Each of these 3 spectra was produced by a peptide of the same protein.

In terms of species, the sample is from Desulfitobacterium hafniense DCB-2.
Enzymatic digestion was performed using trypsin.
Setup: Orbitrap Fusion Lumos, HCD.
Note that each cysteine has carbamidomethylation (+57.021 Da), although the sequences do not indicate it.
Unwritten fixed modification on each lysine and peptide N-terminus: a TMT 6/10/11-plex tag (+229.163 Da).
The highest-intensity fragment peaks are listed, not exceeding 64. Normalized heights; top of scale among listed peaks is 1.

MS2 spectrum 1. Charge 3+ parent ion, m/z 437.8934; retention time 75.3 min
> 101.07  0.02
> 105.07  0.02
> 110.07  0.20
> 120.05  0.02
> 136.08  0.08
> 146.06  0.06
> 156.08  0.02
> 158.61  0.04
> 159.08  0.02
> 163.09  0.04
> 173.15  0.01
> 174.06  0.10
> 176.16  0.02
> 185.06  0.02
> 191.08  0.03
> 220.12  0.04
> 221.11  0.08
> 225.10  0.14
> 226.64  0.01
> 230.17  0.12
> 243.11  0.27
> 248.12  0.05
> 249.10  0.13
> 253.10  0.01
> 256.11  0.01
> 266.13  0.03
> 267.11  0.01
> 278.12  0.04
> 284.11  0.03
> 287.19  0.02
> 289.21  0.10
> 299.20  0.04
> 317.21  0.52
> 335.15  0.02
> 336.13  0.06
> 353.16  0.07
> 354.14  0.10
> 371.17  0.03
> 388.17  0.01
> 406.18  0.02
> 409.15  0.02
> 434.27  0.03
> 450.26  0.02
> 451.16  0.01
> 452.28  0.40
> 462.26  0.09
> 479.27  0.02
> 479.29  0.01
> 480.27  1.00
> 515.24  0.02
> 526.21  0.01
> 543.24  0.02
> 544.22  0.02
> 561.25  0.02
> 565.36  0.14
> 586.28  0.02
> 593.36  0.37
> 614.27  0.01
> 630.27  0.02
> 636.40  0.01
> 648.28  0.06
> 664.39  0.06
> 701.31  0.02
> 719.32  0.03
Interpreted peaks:
101.07: imm. Q
110.07: imm. H
136.08: imm. Y
159.08: internal AS
225.10: y2-H2O+
230.17: intact tag
243.11: y2+
266.13: internal QH
278.12: internal SW[Trp->Kynurenin]
289.21: a1+
317.21: b1+
353.16: y3-H2O+
354.14: y3-NH3+
371.17: y3+
388.17: internal SW[Trp->Kynurenin]Q-H2O
406.18: internal SW[Trp->Kynurenin]Q
452.28: a2+
462.26: b2-H2O+
480.27: b2+
543.24: y4-H2O+
544.22: y4-NH3+
561.25: y4+
565.36: a3+
593.36: b3+
630.27: y5-H2O+
636.40: a4+
648.28: y5+
664.39: b4+
701.31: y6-H2O+
719.32: y6+
Proposed sequence: SYLASW[Trp->Kynurenin]QHS (prob. 0.90)

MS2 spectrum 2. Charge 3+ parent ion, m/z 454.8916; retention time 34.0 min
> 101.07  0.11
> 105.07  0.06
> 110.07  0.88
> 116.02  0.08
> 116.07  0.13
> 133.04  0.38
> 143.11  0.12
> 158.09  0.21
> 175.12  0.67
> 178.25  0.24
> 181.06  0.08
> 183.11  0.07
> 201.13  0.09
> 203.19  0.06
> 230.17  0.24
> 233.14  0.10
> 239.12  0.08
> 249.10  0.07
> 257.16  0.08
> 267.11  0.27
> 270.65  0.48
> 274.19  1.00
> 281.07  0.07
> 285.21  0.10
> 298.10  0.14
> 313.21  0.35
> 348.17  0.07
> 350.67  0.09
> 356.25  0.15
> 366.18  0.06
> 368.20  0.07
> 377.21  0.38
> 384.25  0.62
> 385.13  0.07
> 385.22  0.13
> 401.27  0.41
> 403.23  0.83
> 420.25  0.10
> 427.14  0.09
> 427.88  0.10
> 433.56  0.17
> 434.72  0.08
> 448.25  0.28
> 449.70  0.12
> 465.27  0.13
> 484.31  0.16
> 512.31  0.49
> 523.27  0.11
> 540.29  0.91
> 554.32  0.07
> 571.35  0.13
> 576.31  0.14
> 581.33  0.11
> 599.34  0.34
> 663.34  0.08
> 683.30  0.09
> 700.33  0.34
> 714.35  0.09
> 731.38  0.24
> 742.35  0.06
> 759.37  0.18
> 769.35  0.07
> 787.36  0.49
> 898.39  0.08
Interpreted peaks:
101.07: imm. Q
110.07: imm. H
133.04: imm. C(cam)
158.09: y1-NH3+
175.12: y1+
230.17: intact tag
239.12: internal HE-CO
249.10: internal HE-H2O
257.16: y2-NH3+
267.11: internal HE
270.65: y4++
274.19: y2+
298.10: internal CH
348.17: internal HEV-H2O
350.67: y5++
366.18: internal HEV
377.21: b1+
384.25: b2-CH4SO+
385.13: internal SCH
385.22: y3-H2O+
403.23: y3+
420.25: a2+
427.14: internal CHE
433.56: prec-CH4SO+++
448.25: b2+
449.70: y7-NH3++
512.31: b3-CH4SO+
523.27: y4-NH3+
540.29: y4+
576.31: b3+
599.34: b4-CH4SO+
663.34: b4+
683.30: y5-NH3+
700.33: y5+
759.37: b5-CH4SO+
769.35: y6-H2O+
787.36: y6+
898.39: y7-NH3+
Proposed sequence: M[Oxidation]AQSCHEVR (prob. 0.99)

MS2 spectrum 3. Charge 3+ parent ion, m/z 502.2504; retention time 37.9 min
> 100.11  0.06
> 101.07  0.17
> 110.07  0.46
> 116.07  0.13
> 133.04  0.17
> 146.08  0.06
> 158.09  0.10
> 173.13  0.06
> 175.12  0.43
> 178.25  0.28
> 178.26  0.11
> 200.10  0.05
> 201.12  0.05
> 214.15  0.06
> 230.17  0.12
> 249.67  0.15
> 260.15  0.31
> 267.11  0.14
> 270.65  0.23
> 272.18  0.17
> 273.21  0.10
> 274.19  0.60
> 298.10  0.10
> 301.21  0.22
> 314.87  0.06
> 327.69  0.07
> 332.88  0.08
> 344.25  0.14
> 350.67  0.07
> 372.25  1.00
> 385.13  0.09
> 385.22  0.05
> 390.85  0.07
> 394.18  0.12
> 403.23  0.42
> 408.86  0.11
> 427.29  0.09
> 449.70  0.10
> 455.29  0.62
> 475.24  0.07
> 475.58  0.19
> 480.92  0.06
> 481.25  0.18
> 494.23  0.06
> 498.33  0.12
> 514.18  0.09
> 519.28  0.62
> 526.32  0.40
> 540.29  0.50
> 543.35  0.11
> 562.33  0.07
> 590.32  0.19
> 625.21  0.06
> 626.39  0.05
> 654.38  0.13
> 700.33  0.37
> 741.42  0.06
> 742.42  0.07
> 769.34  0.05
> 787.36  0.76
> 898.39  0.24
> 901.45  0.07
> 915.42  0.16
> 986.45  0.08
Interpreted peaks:
101.07: imm. Q
110.07: imm. H
133.04: imm. C(cam)
158.09: y1-NH3+
175.12: y1+
200.10: internal AQ
230.17: intact tag
267.11: internal HE
270.65: y4++
273.21: a1+
274.19: y2+
298.10: internal CH
301.21: b1+
344.25: a2+
350.67: y5++
372.25: b2+
385.13: internal SCH
385.22: y3-H2O+
394.18: y6++
403.23: y3+
449.70: y7-NH3++
455.29: b3-CH4SO+
480.92: prec-CH4SO+++
514.18: internal SCHE
519.28: b3+
526.32: b4-CH4SO+
540.29: y4+
562.33: a4+
590.32: b4+
654.38: b5-CH4SO+
700.33: y5+
741.42: b6-CH4SO+
769.34: y6-H2O+
787.36: y6+
898.39: y7-NH3+
901.45: b7-CH4SO+
915.42: y7+
986.45: y8+
Proposed sequence: AAM[Oxidation]AQSCHEVR (prob. 0.99)

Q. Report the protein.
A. Adenosylhomocysteinase (ahcY, B8G010).

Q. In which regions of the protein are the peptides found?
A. AAMAQSCHEVR (317-327), MAQSCHEVR (319-327), SYLASWQHS (420-428).

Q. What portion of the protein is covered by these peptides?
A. The coverage comes to 20 of 428 residues, or 5%.